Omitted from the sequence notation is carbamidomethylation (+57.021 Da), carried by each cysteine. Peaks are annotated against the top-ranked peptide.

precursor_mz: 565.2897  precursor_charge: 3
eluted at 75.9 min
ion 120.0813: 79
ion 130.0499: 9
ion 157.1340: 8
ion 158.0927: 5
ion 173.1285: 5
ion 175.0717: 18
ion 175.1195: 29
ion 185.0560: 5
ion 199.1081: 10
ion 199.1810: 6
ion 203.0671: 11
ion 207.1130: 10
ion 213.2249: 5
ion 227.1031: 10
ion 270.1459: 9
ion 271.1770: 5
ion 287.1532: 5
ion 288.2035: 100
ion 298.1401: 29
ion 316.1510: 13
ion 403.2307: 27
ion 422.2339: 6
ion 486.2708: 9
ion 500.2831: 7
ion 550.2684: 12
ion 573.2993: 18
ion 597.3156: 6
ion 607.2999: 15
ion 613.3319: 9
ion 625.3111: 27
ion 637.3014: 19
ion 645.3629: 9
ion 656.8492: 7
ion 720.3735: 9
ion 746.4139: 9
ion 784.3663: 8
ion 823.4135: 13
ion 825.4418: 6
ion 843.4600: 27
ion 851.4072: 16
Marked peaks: imm F (120.08), y1-NH3 (158.09), y1 (175.12), PT internal (199.11), PE internal (227.10), y2-NH3 (271.18), b2-NH3 (287.15), y2 (288.20), y3 (403.23), y7++ (422.23), a5 (597.32), b5-H2O (607.30), b5 (625.31), y5 (645.36), y6 (746.41), a7 (823.41), y7-H2O (825.44), y7 (843.46), b7 (851.41)
Matches:
1) RFSFSPEPTLEDIR, 99%
Monoisotopic mass: 1692.8471 Da
Mass error: +0.1 ppm
Matched intensity: 64%
Bond coverage: 7 of 13
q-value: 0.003
Source protein: dCTP pyrophosphatase 1 (DCTPP1, Q9H773)
Organism: Homo sapiens
Observed mass: 1692.847 Da
Termini: one end was not made by the enzyme
Order not fixed by the main ion series: R1-S5, P6-E7, L10-E11

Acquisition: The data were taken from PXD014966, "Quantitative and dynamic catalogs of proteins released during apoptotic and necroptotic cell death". Sample species: Homo sapiens. The sample: time: 7 h; method: label-free. Proteins were cut into peptides with trypsin. Dissociation method: HCD.